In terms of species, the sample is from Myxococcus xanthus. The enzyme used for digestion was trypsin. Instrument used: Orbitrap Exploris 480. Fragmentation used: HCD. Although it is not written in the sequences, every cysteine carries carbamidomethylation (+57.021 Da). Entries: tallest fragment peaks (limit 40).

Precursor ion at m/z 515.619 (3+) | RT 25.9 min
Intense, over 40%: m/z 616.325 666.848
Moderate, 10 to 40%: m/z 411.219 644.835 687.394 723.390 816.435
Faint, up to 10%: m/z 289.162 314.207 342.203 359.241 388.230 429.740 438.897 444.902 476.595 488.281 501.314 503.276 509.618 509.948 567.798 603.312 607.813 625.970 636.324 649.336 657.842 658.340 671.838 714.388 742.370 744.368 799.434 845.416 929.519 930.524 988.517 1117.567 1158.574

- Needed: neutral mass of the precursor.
  Taking the proton mass 1.00728 off the m/z and then multiplying by 3 gives 1543.835 Da.

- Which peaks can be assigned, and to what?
  y3 359.241, y4 488.281, y5 603.312, y7²⁺ 429.740, y8²⁺ 503.276, y9²⁺ 567.798, y10²⁺ 616.325, y10³⁺ 411.219, y11²⁺ 666.848, y11³⁺ 444.902, y12²⁺ 723.390, b3 314.207, y8-NH3 988.517, y9-NH3 1117.567, y10-NH3²⁺ 607.813, y11-H2O²⁺ 657.842, y11-NH3²⁺ 658.340, y12-H2O²⁺ 714.388, parent-H2O³⁺ 509.618, parent-NH3³⁺ 509.948, PEFVRD internal 744.368

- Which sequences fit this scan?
    VITPEFVRDEIAR (0.99)
Probably co-isolated: VLEWIVNR (2+), giving y2 289.162, b3 342.203, y3 388.230, y4 501.314, y5 687.394, y6 816.435, y7 929.519